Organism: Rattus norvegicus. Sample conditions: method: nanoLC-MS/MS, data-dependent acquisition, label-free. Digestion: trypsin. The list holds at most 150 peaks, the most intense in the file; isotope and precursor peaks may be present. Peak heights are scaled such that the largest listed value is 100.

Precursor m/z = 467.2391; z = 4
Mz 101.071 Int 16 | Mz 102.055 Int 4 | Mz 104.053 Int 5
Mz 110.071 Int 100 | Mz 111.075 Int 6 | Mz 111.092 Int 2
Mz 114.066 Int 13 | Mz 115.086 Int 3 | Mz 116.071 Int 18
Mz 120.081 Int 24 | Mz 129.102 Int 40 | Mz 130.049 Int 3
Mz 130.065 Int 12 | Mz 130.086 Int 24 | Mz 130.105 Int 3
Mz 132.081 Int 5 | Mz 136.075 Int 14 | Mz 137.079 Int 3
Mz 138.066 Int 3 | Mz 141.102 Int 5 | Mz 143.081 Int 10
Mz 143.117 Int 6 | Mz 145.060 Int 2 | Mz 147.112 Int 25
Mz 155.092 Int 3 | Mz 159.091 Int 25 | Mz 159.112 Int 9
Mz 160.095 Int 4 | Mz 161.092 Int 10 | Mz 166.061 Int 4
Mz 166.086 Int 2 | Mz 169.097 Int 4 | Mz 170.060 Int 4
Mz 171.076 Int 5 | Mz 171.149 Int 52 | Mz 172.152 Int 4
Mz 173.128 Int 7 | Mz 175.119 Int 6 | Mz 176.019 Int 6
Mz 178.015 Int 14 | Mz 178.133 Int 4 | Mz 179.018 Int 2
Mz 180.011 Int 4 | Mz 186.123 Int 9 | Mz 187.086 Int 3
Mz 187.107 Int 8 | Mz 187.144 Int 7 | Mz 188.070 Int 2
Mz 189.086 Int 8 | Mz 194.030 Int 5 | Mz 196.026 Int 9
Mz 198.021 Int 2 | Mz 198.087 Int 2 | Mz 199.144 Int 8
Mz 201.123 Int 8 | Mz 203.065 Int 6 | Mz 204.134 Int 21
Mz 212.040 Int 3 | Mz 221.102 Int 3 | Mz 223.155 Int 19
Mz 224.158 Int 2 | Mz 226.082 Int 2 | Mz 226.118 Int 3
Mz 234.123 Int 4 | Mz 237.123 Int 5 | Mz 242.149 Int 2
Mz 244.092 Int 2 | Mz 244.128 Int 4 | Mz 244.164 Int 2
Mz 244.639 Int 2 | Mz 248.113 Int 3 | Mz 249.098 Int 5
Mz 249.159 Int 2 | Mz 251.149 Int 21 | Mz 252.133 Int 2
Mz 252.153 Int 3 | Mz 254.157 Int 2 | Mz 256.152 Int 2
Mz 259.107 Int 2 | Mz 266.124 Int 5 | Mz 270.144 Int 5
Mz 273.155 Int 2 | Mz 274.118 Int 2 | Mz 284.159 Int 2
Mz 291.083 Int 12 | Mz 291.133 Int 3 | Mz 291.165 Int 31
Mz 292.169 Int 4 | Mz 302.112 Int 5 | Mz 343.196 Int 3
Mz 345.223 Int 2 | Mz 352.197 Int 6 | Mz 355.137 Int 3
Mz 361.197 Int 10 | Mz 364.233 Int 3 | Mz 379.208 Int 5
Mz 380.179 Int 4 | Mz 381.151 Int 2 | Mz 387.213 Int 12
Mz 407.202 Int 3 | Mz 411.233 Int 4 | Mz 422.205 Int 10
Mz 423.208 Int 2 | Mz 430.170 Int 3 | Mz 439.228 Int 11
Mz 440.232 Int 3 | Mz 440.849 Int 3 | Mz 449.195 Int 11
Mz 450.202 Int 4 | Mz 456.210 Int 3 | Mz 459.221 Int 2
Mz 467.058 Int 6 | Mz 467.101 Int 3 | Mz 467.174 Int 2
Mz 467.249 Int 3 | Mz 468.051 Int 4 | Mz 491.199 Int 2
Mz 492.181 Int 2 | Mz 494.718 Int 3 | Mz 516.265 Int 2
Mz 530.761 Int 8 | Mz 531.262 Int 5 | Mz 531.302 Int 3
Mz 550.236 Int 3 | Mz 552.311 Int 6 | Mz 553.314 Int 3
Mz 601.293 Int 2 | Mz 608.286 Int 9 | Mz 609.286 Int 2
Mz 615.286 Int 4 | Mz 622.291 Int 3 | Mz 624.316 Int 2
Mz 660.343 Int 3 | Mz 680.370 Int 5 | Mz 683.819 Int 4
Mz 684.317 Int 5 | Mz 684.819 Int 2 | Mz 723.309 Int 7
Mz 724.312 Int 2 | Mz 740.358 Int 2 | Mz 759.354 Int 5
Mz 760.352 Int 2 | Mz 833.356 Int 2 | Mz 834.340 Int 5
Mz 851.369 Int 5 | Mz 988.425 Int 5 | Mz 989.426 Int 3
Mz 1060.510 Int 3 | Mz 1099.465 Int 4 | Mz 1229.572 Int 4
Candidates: {"VVSTLHIQHQDWMSGK": "firm"}
Mods: none; Error: +1.0 ppm; Intensity explained: 57%; Residues whose order the peaks leave open: S3-T4, I7-Q8
Annotation: 147.11 y1+ | 204.13 y2+ | 291.17 y3+ | 422.21 y4+ | 608.29 y5+ | 723.31 y6+ | 851.37 y7+ | 988.43 y8+ | 494.72 y8++ | 1229.57 y10+ | 615.29 y10++ | 683.82 y11++ | 456.21 y11+++ | 740.36 y12++ | 199.14 b2+ | 129.10 y1-H2O+ | 130.09 y1-NH3+ | 186.12 y2-H2O+ | 187.11 y2-NH3+ | 273.16 y3-H2O+ | 833.36 y7-H2O+ | 834.34 y7-NH3+ | 1099.47 y9-NH3+ | 550.24 y9-NH3++ | 171.15 a2+ | 145.06 internal-SG | 161.09 internal-ST-CO | 171.08 internal-ST-H2O | 189.09 internal-ST | 223.16 internal-LH-CO | 242.15 internal-IQ | 244.09 internal-QD | 251.15 internal-LH | 266.12 internal-QH | 274.12 internal-DW-CO | 302.11 internal-DW | 352.20 internal-TLH | 364.23 internal-LHI | 379.21 internal-HIQ | 381.15 internal-HQD | 430.17 internal-QDW | 439.23 internal-STLH | 516.27 internal-HIQH | 101.07 imm(Q) | 104.05 imm(M) | 110.07 imm(H) | 159.09 imm(W) | 111.08 imm(H) M+1 | 160.10 imm(W) M+1 | 172.15 a2+ M+1 | 224.16 internal-LH-CO M+1 | 252.15 internal-LH M+1 | 292.17 y3+ M+1 | 423.21 y4+ M+1 | 440.23 internal-STLH M+1 | 609.29 y5+ M+1 | 684.32 y11++ M+1 | 684.82 y11++ M+2 | 724.31 y6+ M+1 | 989.43 y8+ M+1